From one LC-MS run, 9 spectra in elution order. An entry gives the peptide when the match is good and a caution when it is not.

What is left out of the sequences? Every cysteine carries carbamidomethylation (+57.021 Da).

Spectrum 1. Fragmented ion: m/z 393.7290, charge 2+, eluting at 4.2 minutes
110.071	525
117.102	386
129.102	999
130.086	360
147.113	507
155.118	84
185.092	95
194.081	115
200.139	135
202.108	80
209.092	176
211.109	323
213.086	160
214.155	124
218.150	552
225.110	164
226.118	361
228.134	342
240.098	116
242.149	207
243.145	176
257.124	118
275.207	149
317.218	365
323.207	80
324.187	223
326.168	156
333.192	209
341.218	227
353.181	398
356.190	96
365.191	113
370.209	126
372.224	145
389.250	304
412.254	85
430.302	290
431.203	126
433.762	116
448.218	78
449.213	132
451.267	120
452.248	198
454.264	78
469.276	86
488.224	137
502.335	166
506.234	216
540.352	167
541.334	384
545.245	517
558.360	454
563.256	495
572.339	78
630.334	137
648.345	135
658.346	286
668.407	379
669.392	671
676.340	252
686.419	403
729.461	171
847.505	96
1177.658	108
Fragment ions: nothing assigned
Match: no confident match
Measured neutral mass: 785.443 Da

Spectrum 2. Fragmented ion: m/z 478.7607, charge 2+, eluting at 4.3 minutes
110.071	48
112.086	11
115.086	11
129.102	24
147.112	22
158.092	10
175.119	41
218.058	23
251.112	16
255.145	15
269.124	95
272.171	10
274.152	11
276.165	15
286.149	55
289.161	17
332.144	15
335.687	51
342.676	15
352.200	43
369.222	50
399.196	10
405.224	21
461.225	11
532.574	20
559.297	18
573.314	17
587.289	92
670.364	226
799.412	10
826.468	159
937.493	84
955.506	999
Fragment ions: nothing assigned
Match: unknown
Measured neutral mass: 955.507 Da

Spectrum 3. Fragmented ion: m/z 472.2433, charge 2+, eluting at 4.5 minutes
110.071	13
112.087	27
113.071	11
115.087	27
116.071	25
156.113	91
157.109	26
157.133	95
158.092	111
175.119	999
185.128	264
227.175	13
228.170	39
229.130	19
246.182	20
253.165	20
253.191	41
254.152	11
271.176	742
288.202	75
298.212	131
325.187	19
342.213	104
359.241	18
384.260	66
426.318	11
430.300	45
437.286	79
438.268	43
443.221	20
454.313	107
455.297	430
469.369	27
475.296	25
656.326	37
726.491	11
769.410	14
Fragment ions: y1 = 175.119 | y3 = 443.221 | y5 = 656.326 | y6 = 769.410 | y1-H2O = 157.109 | y1-NH3 = 158.092 | H immonium = 110.071 | R-NH3 immonium = 112.087
Match: SSLNVHMR
How sure: low, 50%
Measured neutral mass: 942.472 Da

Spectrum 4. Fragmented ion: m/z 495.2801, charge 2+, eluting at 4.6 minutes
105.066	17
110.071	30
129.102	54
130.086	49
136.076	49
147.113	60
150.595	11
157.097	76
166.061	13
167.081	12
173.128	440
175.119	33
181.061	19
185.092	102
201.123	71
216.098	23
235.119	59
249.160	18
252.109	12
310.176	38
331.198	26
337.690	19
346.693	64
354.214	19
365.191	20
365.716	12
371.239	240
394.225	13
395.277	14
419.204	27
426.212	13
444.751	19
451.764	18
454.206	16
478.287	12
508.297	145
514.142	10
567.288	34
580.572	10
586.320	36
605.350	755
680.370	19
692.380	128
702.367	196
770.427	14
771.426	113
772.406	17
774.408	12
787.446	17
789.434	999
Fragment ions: y1 = 175.119 | y3 = 371.239 | y4 = 508.297 | y5 = 605.350 | y6 = 692.380 | y6++ = 346.693 | y7 = 789.434 | y8++ = 451.764 | b2 = 201.123 | y3-NH3 = 354.214 | y6-H2O++ = 337.690 | y7-H2O = 771.426 | y7-NH3 = 772.406 | a2 = 173.128 | int(PS-CO) = 157.097 | int(PS-H2O) = 167.081 | int(PS) = 185.092 | int(PH) = 235.119 | int(PSPH) = 419.204 | H immonium = 110.071
Match: SLPSPHPVR
How sure: high, 99%
Molecular formula: C44H72N14O12 | Bond coverage: 7 of 8 | Measured neutral mass: 988.546 Da | Residues the ladder does not order: P7-V8

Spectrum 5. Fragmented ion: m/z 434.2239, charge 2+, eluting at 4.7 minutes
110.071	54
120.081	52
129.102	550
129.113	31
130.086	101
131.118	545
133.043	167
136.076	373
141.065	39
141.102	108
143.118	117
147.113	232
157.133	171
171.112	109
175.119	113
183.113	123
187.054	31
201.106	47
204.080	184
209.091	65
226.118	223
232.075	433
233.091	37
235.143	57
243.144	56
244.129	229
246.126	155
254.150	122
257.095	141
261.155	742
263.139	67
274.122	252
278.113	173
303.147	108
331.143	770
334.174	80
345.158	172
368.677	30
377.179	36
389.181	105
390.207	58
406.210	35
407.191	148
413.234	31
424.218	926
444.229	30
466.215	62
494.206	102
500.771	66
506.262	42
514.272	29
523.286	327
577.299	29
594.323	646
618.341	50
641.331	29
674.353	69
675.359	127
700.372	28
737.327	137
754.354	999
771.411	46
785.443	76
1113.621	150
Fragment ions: y1 = 147.113 | y2 = 261.155 | y6 = 754.354 | b2 = 171.112 | b3 = 331.143 | b4 = 494.206 | y1-H2O = 129.102 | y1-NH3 = 130.086 | y2-H2O = 243.144 | y2-NH3 = 244.129 | y6-NH3 = 737.327 | a2 = 143.118 | a3 = 303.147 | C(cam) immonium = 133.043 | Y immonium = 136.076
Match: LGCYLNK
How sure: fairly high, 95%
Molecular formula: C38H62N10O11S | Bond coverage: 6 of 6 | Measured neutral mass: 866.433 Da | Residues the ladder does not order: none

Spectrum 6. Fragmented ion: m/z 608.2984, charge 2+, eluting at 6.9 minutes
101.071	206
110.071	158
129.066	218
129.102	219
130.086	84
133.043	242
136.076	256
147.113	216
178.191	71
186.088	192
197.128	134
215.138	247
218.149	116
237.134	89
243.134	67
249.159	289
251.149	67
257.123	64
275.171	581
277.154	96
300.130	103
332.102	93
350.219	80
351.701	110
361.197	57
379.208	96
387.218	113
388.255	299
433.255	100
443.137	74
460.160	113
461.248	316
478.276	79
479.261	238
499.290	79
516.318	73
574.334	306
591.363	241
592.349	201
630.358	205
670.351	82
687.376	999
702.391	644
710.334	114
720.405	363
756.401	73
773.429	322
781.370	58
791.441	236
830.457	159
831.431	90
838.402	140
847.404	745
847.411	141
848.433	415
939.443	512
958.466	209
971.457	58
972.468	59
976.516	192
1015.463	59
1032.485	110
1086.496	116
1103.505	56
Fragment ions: nothing assigned
Match: no reliable match
Measured neutral mass: 1214.582 Da

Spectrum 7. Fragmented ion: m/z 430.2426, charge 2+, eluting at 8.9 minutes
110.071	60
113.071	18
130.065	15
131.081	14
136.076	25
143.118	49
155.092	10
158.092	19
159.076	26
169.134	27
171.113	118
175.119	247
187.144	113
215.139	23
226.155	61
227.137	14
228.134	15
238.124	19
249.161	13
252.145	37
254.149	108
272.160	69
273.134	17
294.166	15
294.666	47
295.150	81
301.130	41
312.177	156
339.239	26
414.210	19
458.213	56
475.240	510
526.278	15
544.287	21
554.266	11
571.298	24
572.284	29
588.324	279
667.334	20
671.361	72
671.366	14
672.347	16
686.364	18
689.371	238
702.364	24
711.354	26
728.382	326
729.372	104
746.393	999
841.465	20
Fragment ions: nothing assigned
Match: no peptide assigned
Measured neutral mass: 858.471 Da

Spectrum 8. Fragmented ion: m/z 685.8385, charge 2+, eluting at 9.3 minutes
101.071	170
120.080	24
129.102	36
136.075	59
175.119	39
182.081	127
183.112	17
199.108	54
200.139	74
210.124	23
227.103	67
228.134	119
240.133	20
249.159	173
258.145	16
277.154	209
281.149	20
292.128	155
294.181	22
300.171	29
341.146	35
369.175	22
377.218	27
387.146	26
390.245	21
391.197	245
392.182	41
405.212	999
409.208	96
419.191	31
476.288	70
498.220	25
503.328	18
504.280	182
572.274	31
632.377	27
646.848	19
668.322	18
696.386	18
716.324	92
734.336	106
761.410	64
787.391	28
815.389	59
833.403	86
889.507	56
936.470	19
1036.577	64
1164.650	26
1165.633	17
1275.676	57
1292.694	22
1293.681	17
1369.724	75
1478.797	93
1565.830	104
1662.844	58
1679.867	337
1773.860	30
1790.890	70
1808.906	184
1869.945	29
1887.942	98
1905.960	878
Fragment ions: nothing assigned
Match: unknown
Measured neutral mass: 1369.662 Da

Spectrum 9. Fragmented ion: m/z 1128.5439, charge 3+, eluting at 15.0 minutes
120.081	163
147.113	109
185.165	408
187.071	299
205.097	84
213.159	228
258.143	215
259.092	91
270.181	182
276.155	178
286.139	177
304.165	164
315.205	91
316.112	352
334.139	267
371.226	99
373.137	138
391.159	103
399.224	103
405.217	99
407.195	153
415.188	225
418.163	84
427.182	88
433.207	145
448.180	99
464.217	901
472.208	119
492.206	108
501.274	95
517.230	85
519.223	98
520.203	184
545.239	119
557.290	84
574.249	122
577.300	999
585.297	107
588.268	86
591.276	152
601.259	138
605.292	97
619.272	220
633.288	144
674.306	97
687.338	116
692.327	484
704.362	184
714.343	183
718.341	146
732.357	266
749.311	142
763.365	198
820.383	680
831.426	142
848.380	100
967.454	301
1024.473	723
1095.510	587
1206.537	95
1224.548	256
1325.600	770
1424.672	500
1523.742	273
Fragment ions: nothing assigned
Match: none found
Measured neutral mass: 3382.610 Da

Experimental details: Enzyme: trypsin. The instrument in this experiment was Orbitrap Fusion Lumos.